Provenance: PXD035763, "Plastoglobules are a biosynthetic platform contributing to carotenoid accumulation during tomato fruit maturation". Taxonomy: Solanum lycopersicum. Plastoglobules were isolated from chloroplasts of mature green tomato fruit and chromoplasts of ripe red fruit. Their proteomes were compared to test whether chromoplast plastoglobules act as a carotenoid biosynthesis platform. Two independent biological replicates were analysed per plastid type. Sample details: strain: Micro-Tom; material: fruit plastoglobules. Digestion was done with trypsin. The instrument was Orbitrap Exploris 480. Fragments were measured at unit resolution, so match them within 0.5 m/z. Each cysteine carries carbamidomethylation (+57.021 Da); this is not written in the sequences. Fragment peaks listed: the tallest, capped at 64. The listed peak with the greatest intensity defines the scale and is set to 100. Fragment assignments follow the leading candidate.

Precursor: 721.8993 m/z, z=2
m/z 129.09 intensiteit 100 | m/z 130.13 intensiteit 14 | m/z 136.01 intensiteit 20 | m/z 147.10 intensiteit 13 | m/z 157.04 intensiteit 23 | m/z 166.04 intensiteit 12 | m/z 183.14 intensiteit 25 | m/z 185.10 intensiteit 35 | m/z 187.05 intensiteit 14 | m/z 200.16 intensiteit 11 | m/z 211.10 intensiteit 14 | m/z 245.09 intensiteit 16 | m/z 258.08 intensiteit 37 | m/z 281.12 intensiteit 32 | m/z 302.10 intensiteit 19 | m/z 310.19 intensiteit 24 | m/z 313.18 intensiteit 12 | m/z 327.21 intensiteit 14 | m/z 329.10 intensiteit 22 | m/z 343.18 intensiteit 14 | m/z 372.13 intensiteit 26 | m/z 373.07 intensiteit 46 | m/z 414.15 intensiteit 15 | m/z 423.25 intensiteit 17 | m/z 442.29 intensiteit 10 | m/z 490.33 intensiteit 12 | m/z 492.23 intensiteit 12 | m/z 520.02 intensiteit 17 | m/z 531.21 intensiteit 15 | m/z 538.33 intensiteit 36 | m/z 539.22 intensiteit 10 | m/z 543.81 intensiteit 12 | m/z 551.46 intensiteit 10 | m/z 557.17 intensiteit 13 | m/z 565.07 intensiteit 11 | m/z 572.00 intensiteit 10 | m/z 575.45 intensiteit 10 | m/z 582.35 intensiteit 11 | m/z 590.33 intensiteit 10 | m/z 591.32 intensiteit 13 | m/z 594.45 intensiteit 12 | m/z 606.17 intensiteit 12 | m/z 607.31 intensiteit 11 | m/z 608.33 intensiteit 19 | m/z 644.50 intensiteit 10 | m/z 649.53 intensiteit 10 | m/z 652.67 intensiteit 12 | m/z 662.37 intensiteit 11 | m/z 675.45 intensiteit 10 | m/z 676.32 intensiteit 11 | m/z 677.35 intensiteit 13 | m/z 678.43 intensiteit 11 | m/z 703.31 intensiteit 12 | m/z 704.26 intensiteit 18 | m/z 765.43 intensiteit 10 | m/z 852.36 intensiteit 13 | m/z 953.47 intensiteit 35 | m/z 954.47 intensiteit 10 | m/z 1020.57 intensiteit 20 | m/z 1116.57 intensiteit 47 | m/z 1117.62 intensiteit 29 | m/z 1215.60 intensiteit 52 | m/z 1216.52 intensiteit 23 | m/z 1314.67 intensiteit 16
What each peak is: y1-18 (129.09), y10 (1215.60), y9 (1116.57), y4 (538.33), y8 (953.47), y9 iso1 (1117.62), y2 or b3-17 (310.19), y10 iso1 (1216.52), imm. Y (136.01), b9 (1020.57), y10^2+ (608.33), y3 (423.25), y11 (1314.67), b2-17 (211.10), b3 (327.21), b5 (591.32), y1 (147.10), y7 (852.36), b4 (490.33), a2 (200.16), y6 (765.43), y4 iso1 (539.22), y8 iso1 (954.47)
Interpretation: KVVYTSNLDLYK
Conf.: firm
Could also be: none found
Molecular formula: C67H107N15O20
Monoisotopic mass: 1441.7817 Da
Precursor error: +1.6 ppm
Backbone bonds with an ion: 9 of 11
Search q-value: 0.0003